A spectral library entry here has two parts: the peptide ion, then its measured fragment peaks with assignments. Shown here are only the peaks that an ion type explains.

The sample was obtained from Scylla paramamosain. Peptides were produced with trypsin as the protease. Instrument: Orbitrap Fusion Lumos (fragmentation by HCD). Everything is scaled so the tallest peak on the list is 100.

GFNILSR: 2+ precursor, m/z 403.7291
112.087,4 (imm R-17)
120.081,100 (imm F)
158.092,10 (y1-17)
173.128,3 (int LS-28)
175.119,40 (y1)
177.102,97 (a2)
183.113,7 (int LS-18)
199.180,4 (int IL-28)
200.139,30 (int NI-28)
201.123,5 (int LS)
205.097,12 (b2)
227.175,2 (int IL)
228.134,14 (int NI)
244.140,2 (y2-18)
245.124,20 (y2-17)
262.118,3 (int FN)
262.151,26 (y2)
319.140,4 (b3)
341.218,4 (int NIL)
357.224,4 (y3-18)
358.208,12 (y3-17)
375.235,46 (y3)
470.308,3 (y4-18)
488.319,22 (y4)
584.349,4 (y5-18)
585.335,22 (y5-17)
602.361,47 (y5)
Probability: 99%